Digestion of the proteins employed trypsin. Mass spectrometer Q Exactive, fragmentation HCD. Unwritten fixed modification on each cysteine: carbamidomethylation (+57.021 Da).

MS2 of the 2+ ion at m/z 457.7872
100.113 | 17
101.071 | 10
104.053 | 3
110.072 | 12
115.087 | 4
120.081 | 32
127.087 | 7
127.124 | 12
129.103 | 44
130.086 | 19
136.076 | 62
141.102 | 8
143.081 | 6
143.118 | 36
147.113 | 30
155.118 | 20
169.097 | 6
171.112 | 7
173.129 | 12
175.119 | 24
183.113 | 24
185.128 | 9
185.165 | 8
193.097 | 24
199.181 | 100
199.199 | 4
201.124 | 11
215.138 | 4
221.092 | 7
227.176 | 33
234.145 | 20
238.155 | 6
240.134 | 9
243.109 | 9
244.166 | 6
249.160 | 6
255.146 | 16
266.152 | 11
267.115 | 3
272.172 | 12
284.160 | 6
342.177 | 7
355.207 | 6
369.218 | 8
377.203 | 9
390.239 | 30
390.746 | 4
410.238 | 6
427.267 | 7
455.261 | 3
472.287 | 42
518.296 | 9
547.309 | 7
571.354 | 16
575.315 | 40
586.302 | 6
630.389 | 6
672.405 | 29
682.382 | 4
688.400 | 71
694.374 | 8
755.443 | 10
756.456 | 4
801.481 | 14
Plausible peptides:
* LLLGQGVSK (confidence 0.99)
Modified residues: none; Molecular formula: C41H75N11O12; Calculated monoisotopic mass: 913.5597 Da; Mass error: +0.2 ppm; Intensity explained: 42%; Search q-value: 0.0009; Order not shown by the fragments: G6-V7
Ion assignments:
147.113 y1
234.145 y2
390.239 y4
518.296 y5
575.315 y6
688.400 y7
801.481 y8
227.176 b2
129.103 y1-H2O
130.086 y1-NH3
199.181 a2
243.109 int(GQG)
342.177 int(GQGV)
101.071 immonium Q